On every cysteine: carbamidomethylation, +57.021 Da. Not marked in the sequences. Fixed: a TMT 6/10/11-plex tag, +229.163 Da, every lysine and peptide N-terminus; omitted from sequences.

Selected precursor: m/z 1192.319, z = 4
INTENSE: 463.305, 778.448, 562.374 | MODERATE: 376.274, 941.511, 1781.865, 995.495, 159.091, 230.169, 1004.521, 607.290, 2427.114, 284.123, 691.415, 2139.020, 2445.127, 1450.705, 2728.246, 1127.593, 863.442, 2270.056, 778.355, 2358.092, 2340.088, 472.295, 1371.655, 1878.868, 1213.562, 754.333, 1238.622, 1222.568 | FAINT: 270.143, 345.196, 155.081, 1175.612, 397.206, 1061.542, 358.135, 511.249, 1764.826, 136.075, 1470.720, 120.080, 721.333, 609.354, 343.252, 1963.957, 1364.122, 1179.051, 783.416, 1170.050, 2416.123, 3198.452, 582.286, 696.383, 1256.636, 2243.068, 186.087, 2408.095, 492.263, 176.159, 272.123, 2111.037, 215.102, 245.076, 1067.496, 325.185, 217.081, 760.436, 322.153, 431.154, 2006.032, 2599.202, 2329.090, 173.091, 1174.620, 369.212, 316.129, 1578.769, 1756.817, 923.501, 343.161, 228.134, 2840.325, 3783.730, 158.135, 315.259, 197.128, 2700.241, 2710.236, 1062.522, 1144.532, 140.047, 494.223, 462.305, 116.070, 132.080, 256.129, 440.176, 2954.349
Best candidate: LEHSSPDSRPDQGENLFMSSPGEINAGDVVDEWYSEVSK
Confidence: 99%
PTMs: only the fixed ones | Chemical formula: C200[13C]8H315N51[15N]2O73S | Cleavages seen: 28 of 38 | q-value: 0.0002 | Source protein: SCP domain-containing protein (NEMVEDRAFT_v1g214210, A7SLP0) | Location: 46-84
What each peak is: F immonium (120.080); Y immonium (136.075); internal PG (155.081); W immonium (159.091); internal QG (186.087); internal DV (215.102); internal SE (217.081); internal NL (228.134); whole tag (230.169); internal DE (245.076); internal SSP (272.123); internal PGE (284.123); a1 (315.259); internal EW (316.129); internal AGDV (343.161); b1 (343.252); internal NAGD (358.135); y1 (376.274); internal PGEI (397.206); internal DEW (431.154); y2 (463.305); b2 (472.295); internal PGEIN (511.249); y3 (562.374); internal PGEINA (582.286); b3 (609.354); y4 (691.415); b4 (696.383); y5-18 (760.436); y5 (778.448); b5 (783.416); y6-18 (923.501); y6 (941.511); b7 (995.495); y7 (1127.593); b19-18(2+) (1170.050); b19(2+) (1179.051); b20-18(2+) (1213.562); b20(2+) (1222.568); b9 (1238.622); y8 (1256.636); b23(2+) (1364.122); y9 (1371.655); b11 (1450.705); y10 (1470.720); b12 (1578.769); b14 (1764.826); b15 (1878.868); a17 (2111.037); b17 (2139.020); b18 (2270.056); b20-17 (2427.114); b24 (2840.325); b25 (2954.349)

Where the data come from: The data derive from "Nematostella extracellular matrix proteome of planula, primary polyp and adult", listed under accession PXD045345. The sample was prepared from Nematostella vectensis. Sample details: material: decellularized mesoglea (extracellular matrix). Digestion was done with trypsin. Tandem mass spectra were obtained on Q Exactive.